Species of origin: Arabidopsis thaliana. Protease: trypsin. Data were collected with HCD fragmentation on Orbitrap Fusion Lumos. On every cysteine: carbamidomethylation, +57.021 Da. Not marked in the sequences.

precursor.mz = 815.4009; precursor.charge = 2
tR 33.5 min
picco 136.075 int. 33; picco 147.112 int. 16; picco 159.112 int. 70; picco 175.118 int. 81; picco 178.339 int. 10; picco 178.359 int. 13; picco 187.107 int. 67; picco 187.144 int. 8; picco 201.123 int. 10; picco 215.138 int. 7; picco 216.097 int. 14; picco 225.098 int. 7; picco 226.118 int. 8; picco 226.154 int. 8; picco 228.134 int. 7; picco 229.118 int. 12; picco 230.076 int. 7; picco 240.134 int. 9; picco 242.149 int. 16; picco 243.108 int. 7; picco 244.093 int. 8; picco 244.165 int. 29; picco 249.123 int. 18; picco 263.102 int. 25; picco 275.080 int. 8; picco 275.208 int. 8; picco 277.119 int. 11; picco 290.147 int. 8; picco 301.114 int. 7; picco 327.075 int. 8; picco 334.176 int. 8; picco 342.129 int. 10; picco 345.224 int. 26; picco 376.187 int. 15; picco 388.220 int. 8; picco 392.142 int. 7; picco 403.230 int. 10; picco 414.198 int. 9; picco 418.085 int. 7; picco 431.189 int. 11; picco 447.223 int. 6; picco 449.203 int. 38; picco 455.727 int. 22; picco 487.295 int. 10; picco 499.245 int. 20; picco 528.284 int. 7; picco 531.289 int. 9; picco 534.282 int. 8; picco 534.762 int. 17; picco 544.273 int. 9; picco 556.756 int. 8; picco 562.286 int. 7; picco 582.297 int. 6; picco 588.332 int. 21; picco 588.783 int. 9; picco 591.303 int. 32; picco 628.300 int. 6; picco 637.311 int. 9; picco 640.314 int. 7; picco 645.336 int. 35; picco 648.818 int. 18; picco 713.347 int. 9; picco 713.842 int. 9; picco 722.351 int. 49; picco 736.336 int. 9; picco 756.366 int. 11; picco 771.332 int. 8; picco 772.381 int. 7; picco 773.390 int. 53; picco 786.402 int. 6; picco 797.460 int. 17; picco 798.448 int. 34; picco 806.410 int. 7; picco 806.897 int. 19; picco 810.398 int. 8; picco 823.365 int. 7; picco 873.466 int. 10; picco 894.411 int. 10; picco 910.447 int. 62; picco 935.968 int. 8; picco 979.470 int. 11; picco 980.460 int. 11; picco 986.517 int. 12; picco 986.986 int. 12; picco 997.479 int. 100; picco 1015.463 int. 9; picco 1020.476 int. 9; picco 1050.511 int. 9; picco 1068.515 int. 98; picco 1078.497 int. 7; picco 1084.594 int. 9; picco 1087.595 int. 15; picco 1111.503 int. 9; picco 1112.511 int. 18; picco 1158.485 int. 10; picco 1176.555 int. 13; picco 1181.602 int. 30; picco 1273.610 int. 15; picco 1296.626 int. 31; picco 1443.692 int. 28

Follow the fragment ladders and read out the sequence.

The precursor at m/z 815.4009, charge 2+, has a neutral mass of 1628.787 Da.

The y ladder begins at 19.018 (water plus a proton) and is read from the C-terminus:
y1 175.118: +156.100 = R
y2 290.147: +115.029 = D
y3 403.230: +113.083 = L/I
y4 531.289: +128.059 = Q
y5 645.336: +114.047 = N
y6 773.390: +128.054 = Q
y7 910.447: +137.057 = H
y8 997.479: +87.032 = S
y9 1068.515: +71.036 = A
y10 1181.602: +113.087 = L/I
y11 1296.626: +115.024 = D
y12 1443.692: +147.066 = F
Remaining mass between the last y ion and MH+: 186.10 = possibly S + V

b ladder, read from the N-terminal end, beginning with a proton (1.007):
b2 187.107: +186.100 = possibly S + V
b3 334.176: +147.069 = F
b4 449.203: +115.027 = D
b5 562.286: +113.083 = L/I

Together the steps give [186.100 Da]FDLASHQNQLDR, with each open stretch written as its mass. L is written for L/I.

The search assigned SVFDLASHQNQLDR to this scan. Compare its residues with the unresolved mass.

SV weighs 186.100, for the gap of 186.100.
The peptide's calculated mass is 1628.791 Da.

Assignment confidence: high, 99%
Interpreted peaks: 159.112 -> a2; 175.118 -> y1; 187.107 -> b2; 201.123 -> internal-DL-28; 225.098 -> internal-SH; 229.118 -> internal-DL; 242.149 -> internal-QL; 243.108 -> internal-QN; 263.102 -> internal-FD; 290.147 -> y2; 334.176 -> b3; 376.187 -> internal-FDL; 403.230 -> y3; 431.189 -> b4-18; 447.223 -> internal-FDLA; 449.203 -> b4; 455.727 -> y7^2+; 499.245 -> y8^2+; 531.289 -> y4; 534.762 -> y9^2+; 544.273 -> b5-18; 562.286 -> b5; 582.297 -> y10-18^2+; 591.303 -> y10^2+; 628.300 -> y5-17; 645.336 -> y5; 648.818 -> y11^2+; 713.347 -> y12-18^2+; 713.842 -> y12-17^2+; 722.351 -> y12^2+; 756.366 -> y6-17; 773.390 -> y6; 910.447 -> y7; 979.470 -> y8-18; 980.460 -> y8-17; 997.479 -> y8; 1050.511 -> y9-18; 1068.515 -> y9; 1181.602 -> y10; 1296.626 -> y11; 1443.692 -> y12